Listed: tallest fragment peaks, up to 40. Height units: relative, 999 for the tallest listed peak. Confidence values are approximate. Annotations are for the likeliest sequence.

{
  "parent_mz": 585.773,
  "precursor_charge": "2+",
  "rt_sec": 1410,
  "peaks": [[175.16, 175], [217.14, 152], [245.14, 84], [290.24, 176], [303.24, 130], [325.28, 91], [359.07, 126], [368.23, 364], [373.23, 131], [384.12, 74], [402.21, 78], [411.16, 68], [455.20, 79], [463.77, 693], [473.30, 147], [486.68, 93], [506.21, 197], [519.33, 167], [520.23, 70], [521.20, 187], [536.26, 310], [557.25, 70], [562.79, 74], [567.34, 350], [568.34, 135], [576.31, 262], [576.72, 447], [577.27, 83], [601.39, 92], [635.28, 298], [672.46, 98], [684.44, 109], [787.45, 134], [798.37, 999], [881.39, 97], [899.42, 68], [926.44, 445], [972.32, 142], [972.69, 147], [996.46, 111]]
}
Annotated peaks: 175.16 y1, 290.24 y2, 506.21 y4, 635.28 y5, 798.37 y6, 926.44 y7, 463.77 y7++, 245.14 b2, 373.23 b3, 536.26 b4, 881.39 b7, 996.46 b8, 402.21 y3-NH3, 519.33 b4-NH3, 217.14 a2, 576.72 p-H2O++
First choice: MIKYESEDR, 99%
Modified residues: none | Formula: C49H79N13O18S | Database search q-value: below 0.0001 | Observed mass: 1169.531 Da

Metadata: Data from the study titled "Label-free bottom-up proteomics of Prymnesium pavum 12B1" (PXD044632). Organism(s): Prymnesium parvum. The sample: strain: 12B1; material: lyophilized cell pellet; extract: tryptic peptides (urea/SDS lysate). Protease used: trypsin. Spectra were recorded on Orbitrap Fusion using CID fragmentation. MS2 resolution: low (0.5 m/z tolerance).